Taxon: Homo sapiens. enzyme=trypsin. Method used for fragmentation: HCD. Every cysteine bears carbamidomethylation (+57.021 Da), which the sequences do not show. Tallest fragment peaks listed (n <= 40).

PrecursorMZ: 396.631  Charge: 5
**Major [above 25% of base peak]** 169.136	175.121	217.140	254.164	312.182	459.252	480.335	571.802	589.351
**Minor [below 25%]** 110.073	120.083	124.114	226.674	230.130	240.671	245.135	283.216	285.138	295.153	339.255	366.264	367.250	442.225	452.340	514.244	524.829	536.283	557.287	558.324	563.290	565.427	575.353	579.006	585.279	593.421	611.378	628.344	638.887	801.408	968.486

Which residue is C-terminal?
Arginine [R].

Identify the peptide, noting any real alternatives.
LMPRILLANRNEVFHR 0.99

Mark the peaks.
Imm-H (110.073), Imm-F (120.083), y1 (175.121), a2 (217.140), y3^2 (230.130), b2 (245.135), internal-PR (254.164), internal-FH (285.138), y2-17 (295.153), y2 (312.182), internal-PRI (367.250), y3-17 (442.225), y3 (459.252), internal-PRIL (480.335), internal-NRNE (514.244), y8^2 (536.283), y4 (558.324), y9-17^2 (563.290), y9^2 (571.802), y14^3 (579.006), internal-PRILL (593.421), b5 (611.378), y10^2 (628.344), y6 (801.408)